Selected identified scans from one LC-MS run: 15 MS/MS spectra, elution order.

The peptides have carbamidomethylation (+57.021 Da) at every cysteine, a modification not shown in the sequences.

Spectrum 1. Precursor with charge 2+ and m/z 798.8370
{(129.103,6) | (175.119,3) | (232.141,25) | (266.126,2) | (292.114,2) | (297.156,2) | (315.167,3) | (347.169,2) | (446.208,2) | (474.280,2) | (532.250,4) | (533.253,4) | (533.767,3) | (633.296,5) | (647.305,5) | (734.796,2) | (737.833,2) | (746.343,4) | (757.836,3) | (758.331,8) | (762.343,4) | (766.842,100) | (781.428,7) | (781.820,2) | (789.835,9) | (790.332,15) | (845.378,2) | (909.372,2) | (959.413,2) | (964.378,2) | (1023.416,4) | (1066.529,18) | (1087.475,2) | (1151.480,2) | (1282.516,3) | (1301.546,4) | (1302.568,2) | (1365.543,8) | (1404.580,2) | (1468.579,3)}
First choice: KGEMQNM[+15.9949]ETGQDGR
Estimated probability: 0.90
Mass error: -4.6 ppm
Order not fixed by the main ion series: G2-E3, G10-Q11
Peak labels:
766.84	parent-CH4SO++
232.14	y2
790.33	parent-NH3++
789.84	parent-H2O++
1365.54	b12
633.30	y6
1023.42	y9
762.34	y7
1301.55	b12-CH4SO
532.25	y5
1468.58	y13
315.17	b3
175.12	y1
1282.52	y11
1404.58	y13-CH4SO
959.41	y9-CH4SO
446.21	b4
347.17	y3
1151.48	y10
909.37	y8
734.80	y13++
1087.48	y10-CH4SO
297.16	b3-H2O
964.38	b8
845.38	y8-CH4SO

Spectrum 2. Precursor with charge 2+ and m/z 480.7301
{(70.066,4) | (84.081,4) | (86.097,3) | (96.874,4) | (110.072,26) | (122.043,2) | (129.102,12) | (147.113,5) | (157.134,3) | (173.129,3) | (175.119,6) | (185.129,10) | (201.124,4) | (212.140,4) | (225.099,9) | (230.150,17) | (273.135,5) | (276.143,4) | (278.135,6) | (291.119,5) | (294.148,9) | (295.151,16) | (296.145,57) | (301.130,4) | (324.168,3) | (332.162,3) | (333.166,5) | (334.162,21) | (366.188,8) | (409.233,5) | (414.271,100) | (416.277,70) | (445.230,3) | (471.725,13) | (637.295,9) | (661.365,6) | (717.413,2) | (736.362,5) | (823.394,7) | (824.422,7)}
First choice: HSVPYSDR
Estimated probability: 0.98
Mass error: -0.5 ppm
Order not fixed by the main ion series: P4-D7
Peak labels:
110.07	H immonium
471.73	parent-H2O++
637.30	y5
225.10	b2
823.39	y7
175.12	y1
736.36	y6
70.07	P immonium
324.17	b3

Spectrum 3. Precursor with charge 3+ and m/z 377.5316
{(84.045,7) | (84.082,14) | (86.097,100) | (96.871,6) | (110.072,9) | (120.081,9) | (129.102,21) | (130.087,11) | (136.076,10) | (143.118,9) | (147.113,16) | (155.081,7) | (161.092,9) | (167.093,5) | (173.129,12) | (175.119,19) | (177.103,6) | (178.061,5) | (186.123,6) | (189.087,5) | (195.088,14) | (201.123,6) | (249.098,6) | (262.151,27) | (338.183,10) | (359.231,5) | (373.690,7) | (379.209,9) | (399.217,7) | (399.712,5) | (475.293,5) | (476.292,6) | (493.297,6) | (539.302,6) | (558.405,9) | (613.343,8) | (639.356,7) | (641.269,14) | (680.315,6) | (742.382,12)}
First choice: TSSIESTLHR
Estimated probability: 0.90
Mass error: +0.2 ppm
Order not fixed by the main ion series: T1-S2, S3-I4, S6-H9
Peak labels:
86.10	L/I immonium
175.12	y1
742.38	y6
110.07	H immonium
161.09	a2
613.34	y5
84.05	E-H2O immonium
189.09	b2

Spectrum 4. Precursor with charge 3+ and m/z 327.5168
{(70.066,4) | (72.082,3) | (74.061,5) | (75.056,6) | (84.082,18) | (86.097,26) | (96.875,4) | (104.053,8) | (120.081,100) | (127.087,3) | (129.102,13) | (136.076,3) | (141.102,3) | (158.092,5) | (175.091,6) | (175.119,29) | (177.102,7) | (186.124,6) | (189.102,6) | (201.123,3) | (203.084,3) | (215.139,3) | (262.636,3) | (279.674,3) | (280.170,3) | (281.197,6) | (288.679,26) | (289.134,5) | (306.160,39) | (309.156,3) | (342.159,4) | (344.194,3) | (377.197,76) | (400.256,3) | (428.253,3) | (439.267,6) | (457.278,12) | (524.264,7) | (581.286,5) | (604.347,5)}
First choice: GKLTGFAMR
Estimated probability: 0.99
Mass error: +1.3 ppm
Order not fixed by the main ion series: G1-K2, L3-T4
Peak labels:
120.08	F immonium
377.20	y3
306.16	y2
175.12	y1
86.10	L/I immonium
84.08	K-NH3 immonium
457.28	b5
104.05	M immonium
524.26	y4
189.10	y3++
281.20	b3-H2O
186.12	b2
175.09	int(AM-CO)
439.27	b5-H2O
289.13	y2-NH3
74.06	T immonium
158.09	y1-NH3
581.29	y5
604.35	b6
262.64	y4++
400.26	b4
215.14	int(LT)
141.10	b3-H2O++
203.08	int(AM)

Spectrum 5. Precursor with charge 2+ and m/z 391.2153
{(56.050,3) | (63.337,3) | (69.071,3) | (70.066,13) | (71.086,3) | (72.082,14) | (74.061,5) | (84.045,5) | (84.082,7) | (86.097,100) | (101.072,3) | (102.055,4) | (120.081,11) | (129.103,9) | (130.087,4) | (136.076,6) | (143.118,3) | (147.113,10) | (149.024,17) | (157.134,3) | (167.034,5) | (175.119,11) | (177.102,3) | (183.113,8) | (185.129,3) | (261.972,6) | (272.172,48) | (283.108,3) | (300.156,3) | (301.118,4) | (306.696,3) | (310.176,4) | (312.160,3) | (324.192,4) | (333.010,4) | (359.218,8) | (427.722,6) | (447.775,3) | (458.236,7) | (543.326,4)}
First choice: [-17.0265]-QVIADPR
Estimated probability: 0.85
Lower-ranked matches: other (0.15)
Mass error: +3.9 ppm
Order not fixed by the main ion series: Q1-I3, A4-D5
Peak labels:
86.10	L/I immonium
272.17	y2
72.08	V immonium
70.07	P immonium
175.12	y1
183.11	a2
458.24	y4
84.05	a1
324.19	b3
101.07	Q immonium
185.13	int(IA)
300.16	int(IAD)
157.13	int(IA-CO)

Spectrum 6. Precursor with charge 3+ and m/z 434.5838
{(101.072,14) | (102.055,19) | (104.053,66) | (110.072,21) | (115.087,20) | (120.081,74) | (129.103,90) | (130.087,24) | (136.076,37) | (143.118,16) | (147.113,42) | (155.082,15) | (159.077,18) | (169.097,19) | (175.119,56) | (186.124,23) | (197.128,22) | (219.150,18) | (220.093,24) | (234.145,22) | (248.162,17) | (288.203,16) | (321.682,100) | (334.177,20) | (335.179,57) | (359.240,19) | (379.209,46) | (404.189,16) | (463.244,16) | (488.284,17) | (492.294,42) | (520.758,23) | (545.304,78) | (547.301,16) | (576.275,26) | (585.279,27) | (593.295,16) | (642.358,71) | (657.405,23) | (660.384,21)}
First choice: LQHIPAPGEALR
Estimated probability: 0.99
Mass error: +3.4 ppm
Order not fixed by the main ion series: L1-H3, P5-A6
Peak labels:
321.68	y6++
545.30	y5
642.36	y6
175.12	y1
379.21	b3
492.29	b4
660.38	b6
110.07	H immonium
102.06	E immonium
359.24	y3
488.28	y4
288.20	y2
463.24	b9-H2O++
101.07	Q immonium

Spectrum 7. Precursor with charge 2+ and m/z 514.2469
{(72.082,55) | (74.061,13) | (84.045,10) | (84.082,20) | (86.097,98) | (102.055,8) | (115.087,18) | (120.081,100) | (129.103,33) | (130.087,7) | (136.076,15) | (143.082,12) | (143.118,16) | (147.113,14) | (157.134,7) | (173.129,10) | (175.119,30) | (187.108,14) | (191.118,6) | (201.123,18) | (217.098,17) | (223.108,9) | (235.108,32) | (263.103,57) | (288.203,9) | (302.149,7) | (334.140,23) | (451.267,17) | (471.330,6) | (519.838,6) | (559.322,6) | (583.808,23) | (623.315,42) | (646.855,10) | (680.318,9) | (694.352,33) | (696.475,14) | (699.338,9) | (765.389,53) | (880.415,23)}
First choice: FDAAGDYIR
Estimated probability: 0.99
Mass error: +2.1 ppm
Order not fixed by the main ion series: G5-D6
Peak labels:
120.08	F immonium
86.10	L/I immonium
263.10	b2
765.39	y7
623.32	y5
694.35	y6
235.11	a2
175.12	y1
880.42	y8
334.14	b3
115.09	int(AA-CO)
451.27	y3
136.08	Y immonium
143.08	int(AA)
288.20	y2

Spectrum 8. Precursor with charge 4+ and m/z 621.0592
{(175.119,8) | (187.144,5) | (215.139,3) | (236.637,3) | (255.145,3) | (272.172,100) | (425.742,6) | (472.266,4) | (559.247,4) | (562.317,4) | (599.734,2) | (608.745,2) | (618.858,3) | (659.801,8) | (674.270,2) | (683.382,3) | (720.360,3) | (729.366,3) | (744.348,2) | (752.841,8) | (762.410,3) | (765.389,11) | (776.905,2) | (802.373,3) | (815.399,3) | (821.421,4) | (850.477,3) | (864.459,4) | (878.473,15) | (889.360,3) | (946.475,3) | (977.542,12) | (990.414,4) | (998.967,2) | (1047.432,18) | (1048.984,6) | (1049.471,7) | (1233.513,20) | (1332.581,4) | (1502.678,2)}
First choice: ITDLHQGIVWGTNTDATDRDPR
Estimated probability: 0.90
Mass error: +1.3 ppm
Order not fixed by the main ion series: I1-T2, D3-G7, G11-D20
Peak labels:
272.17	y2
878.47	b8
977.54	b9
765.39	b7
659.80	y12++
175.12	y1
752.84	y13++
187.14	a2
255.15	y2-NH3
802.37	y14++
215.14	b2
850.48	a8

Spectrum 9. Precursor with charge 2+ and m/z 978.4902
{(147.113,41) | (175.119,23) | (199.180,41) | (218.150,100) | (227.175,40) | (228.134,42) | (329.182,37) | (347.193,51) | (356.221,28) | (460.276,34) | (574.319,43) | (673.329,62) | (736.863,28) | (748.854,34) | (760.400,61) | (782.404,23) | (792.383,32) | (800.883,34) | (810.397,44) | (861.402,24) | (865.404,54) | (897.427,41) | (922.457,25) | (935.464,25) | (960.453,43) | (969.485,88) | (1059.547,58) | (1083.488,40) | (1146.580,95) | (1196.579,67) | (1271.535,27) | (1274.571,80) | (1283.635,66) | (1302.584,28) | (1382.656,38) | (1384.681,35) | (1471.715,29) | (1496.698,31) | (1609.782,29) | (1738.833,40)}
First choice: LLEESTHSGEIWNLEAK
Estimated probability: 0.99
Mass error: +1.1 ppm
Order not fixed by the main ion series: G9-E10
Peak labels:
218.15	y2
1146.58	y10
969.49	parent-H2O++
1196.58	b11
1283.64	y11
760.40	y6
1059.55	y9
865.40	y15++
347.19	y3
810.40	b7
574.32	y5
228.13	int(NL)
897.43	b8
199.18	a2
147.11	y1
1083.49	b10
227.18	b2
1738.83	b15
1382.66	b12
329.18	y3-H2O
1384.68	y12
460.28	y4
800.88	y14++
748.85	b13++
792.38	b7-H2O
1496.70	b13
1609.78	b14
1471.72	y13
356.22	b3
861.40	b15-NH3++
782.40	a7

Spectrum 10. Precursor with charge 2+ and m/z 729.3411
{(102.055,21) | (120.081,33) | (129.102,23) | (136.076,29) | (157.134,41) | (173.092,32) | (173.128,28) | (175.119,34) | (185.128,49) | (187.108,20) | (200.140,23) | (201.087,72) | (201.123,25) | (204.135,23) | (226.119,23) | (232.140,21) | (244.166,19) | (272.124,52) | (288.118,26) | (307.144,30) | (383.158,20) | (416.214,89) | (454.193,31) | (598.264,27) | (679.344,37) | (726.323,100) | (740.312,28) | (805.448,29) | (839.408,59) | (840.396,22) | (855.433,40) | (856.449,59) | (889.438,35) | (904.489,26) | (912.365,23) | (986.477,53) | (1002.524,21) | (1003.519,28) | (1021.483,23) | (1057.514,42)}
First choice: EAAEAFLGASGFCK
Estimated probability: 0.99
Mass error: +1.4 ppm
Order not fixed by the main ion series: E1-A2, G8-A9, S10-F12, C13-K14
Peak labels:
726.32	y7
201.09	b2
839.41	y8
986.48	y9
272.12	b3
1057.51	y10
120.08	F immonium
173.09	a2
454.19	b5-H2O
307.14	y2
598.26	y5
129.10	y1-H2O
102.06	a1
383.16	b4-H2O

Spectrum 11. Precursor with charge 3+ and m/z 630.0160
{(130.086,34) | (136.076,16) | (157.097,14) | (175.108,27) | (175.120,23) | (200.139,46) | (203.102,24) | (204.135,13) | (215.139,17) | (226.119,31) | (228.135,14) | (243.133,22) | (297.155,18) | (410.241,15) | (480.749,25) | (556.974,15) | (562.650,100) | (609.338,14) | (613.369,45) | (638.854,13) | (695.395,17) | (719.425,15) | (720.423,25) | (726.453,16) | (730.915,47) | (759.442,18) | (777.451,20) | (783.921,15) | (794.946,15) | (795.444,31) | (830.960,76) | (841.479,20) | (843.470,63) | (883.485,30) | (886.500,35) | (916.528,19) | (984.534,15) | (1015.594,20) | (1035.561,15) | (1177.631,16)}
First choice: TTPQALVAAGHDIPLVER
Estimated probability: 0.99
Mass error: +2.5 ppm
Order not fixed by the main ion series: G10-H11, P14-E17
Peak labels:
562.65	y16+++
843.47	y16++
730.92	y14++
613.37	y5
175.11	a2
203.10	b2
175.12	y1
841.48	y7
297.16	int(PQA)
695.40	y13++
726.45	y6
1177.63	y11
794.95	y15++
410.24	int(PQAL)
1035.56	y9
638.85	y12++

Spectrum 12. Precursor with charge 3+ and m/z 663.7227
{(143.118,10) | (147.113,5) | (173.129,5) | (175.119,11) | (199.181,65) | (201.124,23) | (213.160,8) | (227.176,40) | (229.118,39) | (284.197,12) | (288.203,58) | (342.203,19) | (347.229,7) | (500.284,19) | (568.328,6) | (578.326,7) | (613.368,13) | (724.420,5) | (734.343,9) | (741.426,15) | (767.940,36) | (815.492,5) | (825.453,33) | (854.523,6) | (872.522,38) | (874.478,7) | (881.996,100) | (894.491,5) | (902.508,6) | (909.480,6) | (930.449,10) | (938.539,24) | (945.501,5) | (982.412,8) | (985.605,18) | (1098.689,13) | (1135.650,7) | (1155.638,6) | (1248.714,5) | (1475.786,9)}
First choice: ILLDGRPIEQLQLPDLR
Estimated probability: 0.99
Mass error: +2.2 ppm
Order not fixed by the main ion series: G5-Q10, P14-D15
Peak labels:
882.00	y15++
199.18	a2
288.20	y2
227.18	b2
229.12	int(LD)
767.94	y13++
825.45	y14++
938.54	y16++
201.12	int(LD-CO)
500.28	y4
342.20	int(LLD)
741.43	y6
613.37	y5
175.12	y1
1135.65	b10
568.33	b10++

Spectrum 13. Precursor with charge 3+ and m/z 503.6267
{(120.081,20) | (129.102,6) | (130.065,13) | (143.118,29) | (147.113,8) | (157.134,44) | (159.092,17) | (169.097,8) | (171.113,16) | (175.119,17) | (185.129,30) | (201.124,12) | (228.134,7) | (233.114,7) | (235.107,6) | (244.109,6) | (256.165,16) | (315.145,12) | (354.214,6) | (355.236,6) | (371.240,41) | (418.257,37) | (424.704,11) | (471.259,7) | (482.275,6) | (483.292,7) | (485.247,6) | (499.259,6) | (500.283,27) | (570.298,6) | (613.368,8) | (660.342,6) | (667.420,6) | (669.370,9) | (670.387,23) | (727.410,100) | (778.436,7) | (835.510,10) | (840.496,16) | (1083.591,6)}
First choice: ALAVAGWLGGLEPVR
Estimated probability: 0.99
Mass error: +4.7 ppm
Order not fixed by the main ion series: A1-L2, P13-V14
Peak labels:
727.41	y7
157.13	a2
371.24	y3
185.13	b2
143.12	int(AV-CO)
500.28	y4
670.39	y6
159.09	W immonium
175.12	y1
256.17	b3
840.50	y8
171.11	int(AV)
315.15	int(AGW)
669.37	b7
613.37	y5
483.29	b6
228.13	int(VAG)
244.11	int(GW)
354.21	y3-NH3
482.28	y4-H2O
1083.59	y10
355.24	b4

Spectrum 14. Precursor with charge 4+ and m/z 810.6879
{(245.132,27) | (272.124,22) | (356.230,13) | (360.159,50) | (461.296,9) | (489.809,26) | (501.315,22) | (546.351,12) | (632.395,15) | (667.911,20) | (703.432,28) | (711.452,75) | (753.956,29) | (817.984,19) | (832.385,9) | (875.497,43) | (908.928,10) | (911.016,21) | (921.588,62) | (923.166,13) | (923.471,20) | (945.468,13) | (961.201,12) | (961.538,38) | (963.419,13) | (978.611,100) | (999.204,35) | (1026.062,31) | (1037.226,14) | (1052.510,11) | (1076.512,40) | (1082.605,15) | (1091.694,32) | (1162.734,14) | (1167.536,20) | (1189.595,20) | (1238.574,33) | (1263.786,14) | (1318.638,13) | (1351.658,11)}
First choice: MLDLSCDKIIETADQTAATAIGPIPLPTKR
Estimated probability: 0.90
Mass error: +8.7 ppm
Order not fixed by the main ion series: M1-L2, S5-I9, P23-I24, P25-L26, P27-R30
Peak labels:
978.61	y9
711.45	y6
921.59	y8
360.16	b3
875.50	y17++
1076.51	b9
961.54	y19++
999.20	y28+++
1091.69	y10
1026.06	y20++
753.96	y15++
703.43	y14++
245.13	b2
489.81	y9++
501.32	y4
911.02	y18++
667.91	y13++
1189.60	b10
817.98	y16++
1082.61	y21++
632.40	y12++
1162.73	y11
1263.79	y12
923.17	y26+++
356.23	y6++
1318.64	b11
546.35	y10++
908.93	b16-H2O++
461.30	y8++

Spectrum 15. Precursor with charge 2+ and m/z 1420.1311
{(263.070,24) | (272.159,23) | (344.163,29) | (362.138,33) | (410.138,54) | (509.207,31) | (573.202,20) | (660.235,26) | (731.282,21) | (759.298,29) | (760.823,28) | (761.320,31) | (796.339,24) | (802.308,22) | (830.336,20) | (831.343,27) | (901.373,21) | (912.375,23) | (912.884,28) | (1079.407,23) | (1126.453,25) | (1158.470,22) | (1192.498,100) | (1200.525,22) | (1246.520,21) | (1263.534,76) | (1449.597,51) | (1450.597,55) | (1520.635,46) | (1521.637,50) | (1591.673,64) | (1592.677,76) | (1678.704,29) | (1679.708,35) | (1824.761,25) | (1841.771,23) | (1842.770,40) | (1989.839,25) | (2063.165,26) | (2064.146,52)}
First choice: M[+15.9949]PVTTGDCSNIAGEAASYFDM[+15.9949]VISAIS
Estimated probability: 0.85
Lower-ranked matches: other (0.15)
Mass error: +2.8 ppm
Order not fixed by the main ion series: M1-V3, T4-N10, G13-E14, F19-S27
Peak labels:
1192.50	b11
1592.68	b16 isotope
1263.53	b12
1591.67	b16
1450.60	b14 isotope
410.14	int(FDM[+15.9949])
1449.60	b14
1521.64	b15 isotope
1520.64	b15
1842.77	b18 isotope
1679.71	b17 isotope
362.14	int(DM[+15.9949]V)
509.21	int(FDM[+15.9949]V)
1678.70	b17
344.16	b3
1079.41	b10
1841.77	b18
272.16	y3-H2O
901.37	b9-CH4SO
573.20	int(YFDM[+15.9949])

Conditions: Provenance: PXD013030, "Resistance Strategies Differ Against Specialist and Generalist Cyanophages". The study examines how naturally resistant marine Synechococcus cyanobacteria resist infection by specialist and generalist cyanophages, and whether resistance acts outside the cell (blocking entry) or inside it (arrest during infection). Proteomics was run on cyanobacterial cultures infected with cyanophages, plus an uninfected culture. Sample conditions: organism: Synechococcus; treatment: cyanophage infection. Cleavage enzyme: trypsin. The instrument was Q Exactive, and the fragmentation method was HCD.